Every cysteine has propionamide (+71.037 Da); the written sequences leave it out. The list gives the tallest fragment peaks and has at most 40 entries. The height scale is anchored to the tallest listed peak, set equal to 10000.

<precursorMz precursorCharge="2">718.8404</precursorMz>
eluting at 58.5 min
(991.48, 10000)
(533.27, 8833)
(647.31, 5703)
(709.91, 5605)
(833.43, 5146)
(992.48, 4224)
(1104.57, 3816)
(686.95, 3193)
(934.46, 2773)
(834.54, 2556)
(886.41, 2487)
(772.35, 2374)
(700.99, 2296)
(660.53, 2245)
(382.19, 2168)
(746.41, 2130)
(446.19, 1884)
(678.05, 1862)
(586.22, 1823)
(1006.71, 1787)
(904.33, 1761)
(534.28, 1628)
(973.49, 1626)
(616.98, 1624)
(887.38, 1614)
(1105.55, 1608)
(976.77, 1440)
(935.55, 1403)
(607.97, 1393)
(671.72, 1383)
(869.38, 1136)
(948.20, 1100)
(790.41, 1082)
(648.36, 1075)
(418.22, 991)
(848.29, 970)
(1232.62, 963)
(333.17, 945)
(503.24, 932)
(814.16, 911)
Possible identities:
1. GM(+15.99)GALGTWNPFGGR (0.99)
Modifications: oxidation on M2
Theoretical neutral mass: 1435.6667 Da
Precursor error: -0.3 ppm
Share of listed intensity explained: 75%
Bonds covered: 7 of 13
Identified fragments: 991.48 y9, 533.27 y5, 647.31 y6, 709.91 prec-H2O 2+, 833.43 y7, 992.48 y9 13C, 1104.57 y10, 934.46 y8, 834.54 y7 13C, 886.41 b9-H2O, 772.35 b8-H2O, 446.19 b5, 586.22 b7-H2O, 904.33 b9, 534.28 y5 13C, 973.49 y9-H2O or a10, 616.98 y12 2+, 1105.55 y10 13C, 935.55 y8 13C, 607.97 y12-H2O 2+, 790.41 b8, 648.36 y6 13C, 418.22 a5 or y4-H2O, 1232.62 y12, 333.17 b4, 503.24 b6

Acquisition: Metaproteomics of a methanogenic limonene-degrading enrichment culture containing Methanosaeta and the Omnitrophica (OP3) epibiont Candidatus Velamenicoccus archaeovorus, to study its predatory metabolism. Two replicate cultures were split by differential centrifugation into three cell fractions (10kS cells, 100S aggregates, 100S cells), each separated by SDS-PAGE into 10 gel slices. Recorded for this sample: run type: fraction series; organism: Methanosaeta and Candidatus Velamenicoccus archaeovorus (enrichment culture); material: cells; medium: methanogenic medium with limonene as carbon source; extract: 10 000 S pellet (10kS cells); fraction: gel slice 04. Digestion: trypsin. Peptides were fragmented with CID and the spectra were recorded on LTQ Orbitrap Velos. Fragments were measured at unit resolution, so match them within 0.5 m/z.